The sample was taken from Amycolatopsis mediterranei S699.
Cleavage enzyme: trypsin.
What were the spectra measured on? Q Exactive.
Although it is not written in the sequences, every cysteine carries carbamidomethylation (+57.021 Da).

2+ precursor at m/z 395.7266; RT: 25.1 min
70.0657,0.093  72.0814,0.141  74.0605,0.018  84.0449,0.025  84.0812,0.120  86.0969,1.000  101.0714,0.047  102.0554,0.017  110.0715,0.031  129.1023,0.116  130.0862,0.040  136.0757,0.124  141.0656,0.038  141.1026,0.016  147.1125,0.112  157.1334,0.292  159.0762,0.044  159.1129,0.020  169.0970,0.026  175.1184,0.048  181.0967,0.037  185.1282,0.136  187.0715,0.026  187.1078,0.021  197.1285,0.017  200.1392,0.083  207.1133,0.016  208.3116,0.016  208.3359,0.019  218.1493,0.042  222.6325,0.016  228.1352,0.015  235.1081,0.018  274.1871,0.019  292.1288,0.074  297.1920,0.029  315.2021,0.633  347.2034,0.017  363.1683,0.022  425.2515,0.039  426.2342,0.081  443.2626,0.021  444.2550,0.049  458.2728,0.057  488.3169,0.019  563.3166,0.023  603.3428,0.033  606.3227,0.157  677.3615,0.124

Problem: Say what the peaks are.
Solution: 147.1125 (y1), 218.1493 (y2), 315.2021 (y3), 443.2626 (y4), 606.3227 (y5), 677.3615 (y6), 185.1282 (b2), 129.1023 (y1-H2O), 130.0862 (y1-NH3), 200.1392 (y2-H2O), 297.1920 (y3-H2O), 425.2515 (y4-H2O), 426.2342 (y4-NH3), 157.1334 (a2), 141.1026 (int. PA-CO), 169.0970 (int. PA), 207.1133 (int. AY-CO), 235.1081 (int. AY), 292.1288 (int. YQ), 363.1683 (int. AYQ), 70.0657 (immonium P), 84.0449 (immonium Q-NH3), 84.0812 (immonium K-NH3), 86.0969 (immonium L/I), 101.0714 (immonium Q), 136.0757 (immonium Y)

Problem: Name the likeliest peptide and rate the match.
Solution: LAYQPAK 99%